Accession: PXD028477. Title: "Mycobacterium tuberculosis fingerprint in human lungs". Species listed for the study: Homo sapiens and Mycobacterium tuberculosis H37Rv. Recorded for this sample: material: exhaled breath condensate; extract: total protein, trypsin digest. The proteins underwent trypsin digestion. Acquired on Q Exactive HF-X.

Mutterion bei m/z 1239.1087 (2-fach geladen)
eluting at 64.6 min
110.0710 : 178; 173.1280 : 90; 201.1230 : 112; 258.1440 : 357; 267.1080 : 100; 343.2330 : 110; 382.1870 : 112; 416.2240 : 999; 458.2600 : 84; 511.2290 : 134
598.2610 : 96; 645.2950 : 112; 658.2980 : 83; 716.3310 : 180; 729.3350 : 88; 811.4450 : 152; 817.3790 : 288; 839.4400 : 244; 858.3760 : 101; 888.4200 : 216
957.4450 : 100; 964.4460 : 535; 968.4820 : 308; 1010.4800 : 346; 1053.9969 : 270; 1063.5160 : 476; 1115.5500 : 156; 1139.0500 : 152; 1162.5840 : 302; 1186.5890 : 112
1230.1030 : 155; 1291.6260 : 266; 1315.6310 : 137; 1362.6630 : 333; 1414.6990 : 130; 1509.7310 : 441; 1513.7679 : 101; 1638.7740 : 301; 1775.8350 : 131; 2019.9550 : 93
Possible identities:
1) SLGISPFHEFAEVVFTANDSGPR 99%
Modified residues: none
Chemical formula: C112H165N29O35
Mass error: +0.2 ppm
Bonds covered: 16 of 22
From protein: Transthyretin (TTR, O46375)
Location: 101-123
Neutral mass: 2476.203 Da
Order not shown by the fragments: S1-L2, P6-F7, N18-D19, S20-R23
Matched peaks: 110.0710 is imm. H, 173.1280 is a2, 201.1230 is b2, 258.1440 is b3, 267.1080 is int HE, 382.1870 is int PFH, 416.2240 is y4, 458.2600 is b5, 511.2290 is int PFHE, 645.2950 is y6, 658.2980 is int PFHEF, 716.3310 is y7, 729.3350 is int PFHEFA, 811.4450 is a8, 817.3790 is y8, 839.4400 is b8, 888.4200 is y16^2, 964.4460 is y9, 968.4820 is b9, 1010.4800 is y18^2, 1053.9969 is y19^2, 1063.5160 is y10, 1115.5500 is b10, 1139.0500 is y21^2, 1162.5840 is y11, 1186.5890 is b11, 1230.1030 is parent-H2O^2, 1291.6260 is y12, 1315.6310 is b12, 1362.6630 is y13, 1414.6990 is b13, 1509.7310 is y14, 1513.7679 is b14, 1638.7740 is y15, 1775.8350 is y16, 2019.9550 is y18